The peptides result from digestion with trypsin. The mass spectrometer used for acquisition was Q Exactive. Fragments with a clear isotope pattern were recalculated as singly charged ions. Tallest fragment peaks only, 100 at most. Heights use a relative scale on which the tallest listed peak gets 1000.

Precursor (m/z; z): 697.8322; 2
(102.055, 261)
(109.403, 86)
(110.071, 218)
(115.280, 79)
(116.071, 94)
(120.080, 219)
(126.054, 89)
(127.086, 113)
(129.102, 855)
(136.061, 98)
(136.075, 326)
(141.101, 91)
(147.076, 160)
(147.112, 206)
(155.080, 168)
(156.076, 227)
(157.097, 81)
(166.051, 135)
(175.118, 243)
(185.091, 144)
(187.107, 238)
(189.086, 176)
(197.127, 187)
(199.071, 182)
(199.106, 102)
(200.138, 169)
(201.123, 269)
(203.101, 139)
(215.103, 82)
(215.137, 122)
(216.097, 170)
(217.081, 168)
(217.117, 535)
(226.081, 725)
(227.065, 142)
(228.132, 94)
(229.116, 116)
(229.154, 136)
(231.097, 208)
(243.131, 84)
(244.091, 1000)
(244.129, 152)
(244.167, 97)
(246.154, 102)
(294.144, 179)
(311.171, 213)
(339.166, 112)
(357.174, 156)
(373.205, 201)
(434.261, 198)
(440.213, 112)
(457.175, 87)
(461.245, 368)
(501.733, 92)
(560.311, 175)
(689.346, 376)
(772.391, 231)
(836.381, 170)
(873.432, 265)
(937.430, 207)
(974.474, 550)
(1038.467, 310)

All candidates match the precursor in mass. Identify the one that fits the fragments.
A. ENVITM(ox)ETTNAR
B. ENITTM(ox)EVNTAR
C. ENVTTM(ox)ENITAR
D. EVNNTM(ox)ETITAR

ENITTM(ox)EVNTAR, listed as B. Number of matched b and y ions: 4 for A, 9 for B, 3 for C and 3 for D.

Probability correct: 99%
Assignments: 102.06 is a1, 175.12 is y1, 216.10 is a2, 226.08 is b2-H2O, 227.07 is b2-NH3, 244.09 is b2, 246.15 is y2, 339.17 is b3-H2O, 357.17 is b3, 440.21 is b4-H2O, 461.25 is y4, 560.31 is y5, 689.35 is y6, 772.39 is y7-CH4SO, 836.38 is y7, 873.43 is y8-CH4SO, 937.43 is y8, 1038.47 is y9